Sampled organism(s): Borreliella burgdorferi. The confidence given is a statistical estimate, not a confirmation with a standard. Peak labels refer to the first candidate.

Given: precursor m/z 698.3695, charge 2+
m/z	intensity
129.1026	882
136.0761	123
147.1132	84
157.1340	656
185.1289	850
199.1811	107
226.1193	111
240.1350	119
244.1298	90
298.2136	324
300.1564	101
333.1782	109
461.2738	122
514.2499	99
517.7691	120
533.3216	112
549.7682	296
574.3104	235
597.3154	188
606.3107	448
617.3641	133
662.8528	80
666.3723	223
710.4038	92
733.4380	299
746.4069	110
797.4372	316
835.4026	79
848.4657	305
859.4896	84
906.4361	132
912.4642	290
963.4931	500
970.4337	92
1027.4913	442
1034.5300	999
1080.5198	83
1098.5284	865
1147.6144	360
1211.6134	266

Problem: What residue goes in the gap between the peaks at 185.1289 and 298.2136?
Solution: That is a gap of 113.0847, so it matches leucine or isoleucine (L/I) (residue mass 113.0841).

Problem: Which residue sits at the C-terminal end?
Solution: The residue is lysine (K).

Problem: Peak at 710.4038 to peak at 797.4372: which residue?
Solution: Taking the difference yields 87.0334, in agreement with serine (S), residue mass 87.0320.

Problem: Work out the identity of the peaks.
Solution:
  147.1132 y1
  597.3154 y4
  710.4038 y5
  797.4372 y6
  912.4642 y7
  1027.4913 y8
  514.2499 y8^2+
  1098.5284 y9
  549.7682 y9^2+
  1211.6134 y10
  606.3107 y10^2+
  662.8528 y11^2+
  185.1289 b2
  298.2136 b3
  129.1026 y1-H2O
  533.3216 y4-CH4SO
  733.4380 y6-CH4SO
  848.4657 y7-CH4SO
  963.4931 y8-CH4SO
  1034.5300 y9-CH4SO
  1080.5198 y9-H2O
  517.7691 y9-CH4SO^2+
  1147.6144 y10-CH4SO
  574.3104 y10-CH4SO^2+
  157.1340 a2
  666.3723 p-CH4SO^2+
  300.1564 int(IAD)

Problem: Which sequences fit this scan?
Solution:
#1 ALIADDSLFM(ox)RK (prob. 0.99)

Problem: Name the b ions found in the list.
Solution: b2 and b3.

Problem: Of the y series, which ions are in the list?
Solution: y1, y4, y5, y6, y7, y8, y9, y10 and y11.

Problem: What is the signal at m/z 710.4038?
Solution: The ion y5 gives the peak at m/z 710.4038; it corresponds to the last 5 residues (LFMRK), charge 1+.

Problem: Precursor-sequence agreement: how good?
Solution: The theoretical m/z is 698.3687, which gives an error of +1.2 ppm.